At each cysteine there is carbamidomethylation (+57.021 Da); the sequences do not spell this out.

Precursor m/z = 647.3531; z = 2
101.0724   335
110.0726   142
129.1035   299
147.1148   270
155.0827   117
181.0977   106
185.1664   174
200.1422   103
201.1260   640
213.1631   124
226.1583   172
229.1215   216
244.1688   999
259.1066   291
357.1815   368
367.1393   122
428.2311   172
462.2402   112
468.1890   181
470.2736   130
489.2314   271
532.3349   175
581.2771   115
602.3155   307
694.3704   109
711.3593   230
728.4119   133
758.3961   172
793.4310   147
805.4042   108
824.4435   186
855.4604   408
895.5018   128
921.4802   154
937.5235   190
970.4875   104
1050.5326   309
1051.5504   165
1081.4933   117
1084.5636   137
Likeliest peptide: DIQLLTHNDPK
Chance of being right: 0.80
Other contenders: other 0.20
Peak labels: [(147.1148, "y1"), (244.1688, "y2"), (824.4435, "y7"), (937.5235, "y8"), (229.1215, "b2"), (357.1815, "b3"), (1050.5326, "b9"), (129.1035, "y1-H2O"), (226.1583, "y2-H2O"), (201.1260, "a2"), (367.1393, "int. HND"), (468.1890, "int. THND"), (101.0724, "Imm-Q"), (110.0726, "Imm-H")]

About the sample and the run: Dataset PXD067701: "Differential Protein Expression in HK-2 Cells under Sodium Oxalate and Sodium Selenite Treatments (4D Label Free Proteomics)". The sample was obtained from Homo sapiens. Sample details: strain: HK-2; material: cells; treatment: sodium oxalate. The protease here was trypsin. The fragmentation method was HCD, and the measurements were made on Q Exactive.